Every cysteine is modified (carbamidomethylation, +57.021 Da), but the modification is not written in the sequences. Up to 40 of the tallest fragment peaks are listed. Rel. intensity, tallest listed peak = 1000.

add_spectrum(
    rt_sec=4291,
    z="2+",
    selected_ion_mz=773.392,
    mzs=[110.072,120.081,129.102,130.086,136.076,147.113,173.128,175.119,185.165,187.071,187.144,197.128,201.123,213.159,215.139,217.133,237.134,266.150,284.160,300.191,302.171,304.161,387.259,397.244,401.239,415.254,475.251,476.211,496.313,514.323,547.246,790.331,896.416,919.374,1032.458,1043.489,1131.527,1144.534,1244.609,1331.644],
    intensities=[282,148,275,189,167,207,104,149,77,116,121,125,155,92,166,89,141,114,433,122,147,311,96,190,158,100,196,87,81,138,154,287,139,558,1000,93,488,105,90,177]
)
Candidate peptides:
1. LTSLVIENEAGDER	0.99
Monoisotopic mass: 1544.7682 Da; Share of listed intensity explained: 71%; Backbone bonds with an ion: 10 of 13; Protein: Inter-alpha-trypsin inhibitor heavy chain H2 (ITIH2, P19823); Residues: 625-638; Order not fixed by the main ion series: L1-T2, N8-E9, G11-D12
Fragment ions:
y9 1032.458
y8 919.374
y10 1131.527
b3-H2O 284.160
y2 304.161
y7 790.331
b4-H2O 397.244
y12 1331.644
b2 215.139
internal TSLV 401.239
internal SL 201.123
y5 547.246
y1 175.119
b3 302.171
b5 514.323
b2-H2O 197.128
internal SLV 300.191
a2 187.144
internal SL-CO 173.128
b4 415.254
a4 387.259
internal LV 213.159
y11 1244.609
y4 476.211
b5-H2O 496.313
internal LV-CO 185.165

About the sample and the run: The origin of the sample is Homo sapiens. Fragmentation used: HCD.